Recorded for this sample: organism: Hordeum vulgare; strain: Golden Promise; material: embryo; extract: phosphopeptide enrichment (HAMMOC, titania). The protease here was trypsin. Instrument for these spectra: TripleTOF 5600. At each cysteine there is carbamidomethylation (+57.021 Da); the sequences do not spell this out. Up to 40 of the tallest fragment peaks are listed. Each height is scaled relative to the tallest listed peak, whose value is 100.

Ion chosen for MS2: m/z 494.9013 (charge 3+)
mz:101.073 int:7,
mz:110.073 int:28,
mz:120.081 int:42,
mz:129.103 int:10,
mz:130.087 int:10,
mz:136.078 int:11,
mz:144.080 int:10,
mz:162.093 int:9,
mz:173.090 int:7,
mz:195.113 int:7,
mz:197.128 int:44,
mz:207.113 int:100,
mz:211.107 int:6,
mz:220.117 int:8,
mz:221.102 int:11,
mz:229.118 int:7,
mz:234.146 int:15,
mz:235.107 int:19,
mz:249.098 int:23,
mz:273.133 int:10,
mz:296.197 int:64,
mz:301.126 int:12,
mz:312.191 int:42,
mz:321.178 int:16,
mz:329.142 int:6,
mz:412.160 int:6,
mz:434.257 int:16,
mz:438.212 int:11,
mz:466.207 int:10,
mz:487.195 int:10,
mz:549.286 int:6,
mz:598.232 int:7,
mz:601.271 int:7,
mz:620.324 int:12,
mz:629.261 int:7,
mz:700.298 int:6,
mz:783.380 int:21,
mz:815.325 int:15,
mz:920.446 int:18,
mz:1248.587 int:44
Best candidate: SFAEQHYADLSSK [99%]
Calculated mass: 1481.6787 Da
Peak assignments: 207.11 -> a2+ | 1248.59 -> y11+ | 120.08 -> imm F | 110.07 -> imm H | 783.38 -> y7+ | 235.11 -> b2+ | 920.45 -> y8+ | 434.26 -> y4+ | 321.18 -> y3+ | 234.15 -> y2+ | 620.32 -> y6+ | 301.13 -> internal-HY | 136.08 -> imm Y | 466.21 -> internal-AEQH | 273.13 -> internal-HY-CO | 129.10 -> y1-H2O+ | 130.09 -> y1-NH3+ | 487.20 -> internal-HYAD | 229.12 -> internal-DL | 329.14 -> internal-AEQ | 549.29 -> y5+ | 700.30 -> b6+